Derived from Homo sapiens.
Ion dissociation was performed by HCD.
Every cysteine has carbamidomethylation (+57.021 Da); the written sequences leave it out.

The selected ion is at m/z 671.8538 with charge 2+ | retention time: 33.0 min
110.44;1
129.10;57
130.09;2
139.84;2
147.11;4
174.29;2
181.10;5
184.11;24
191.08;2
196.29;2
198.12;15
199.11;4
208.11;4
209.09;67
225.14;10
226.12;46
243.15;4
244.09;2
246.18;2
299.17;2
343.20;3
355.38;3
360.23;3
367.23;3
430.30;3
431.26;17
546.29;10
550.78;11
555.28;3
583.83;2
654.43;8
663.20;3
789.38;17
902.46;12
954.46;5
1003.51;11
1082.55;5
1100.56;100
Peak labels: 147.11 y1 +K | 246.18 y2 +V | 360.23 y3 +N | 431.26 y4 +A | 546.29 y5 +D | 789.38 y7 +NE | 902.46 y8 +I | 1003.51 y9 +T | 1100.56 y10 +P | 550.78 y10(2+) | 243.15 b2 +NK | 129.10 y1-18 | 130.09 y1-17 | 343.20 y3-17 | 1082.55 y10-18 | 225.14 b2-18 | 226.12 b2-17 | 181.10 PT-18 internal | 199.11 PT internal | 244.09 NE internal | 555.28 PTINE internal
Call: NKPTINEDANVK
Estimated confidence: very strong
Mods: none | Molecular formula: C56H95N17O21 | Theoretical neutral mass: 1341.6888 Da | Explained intensity: 69%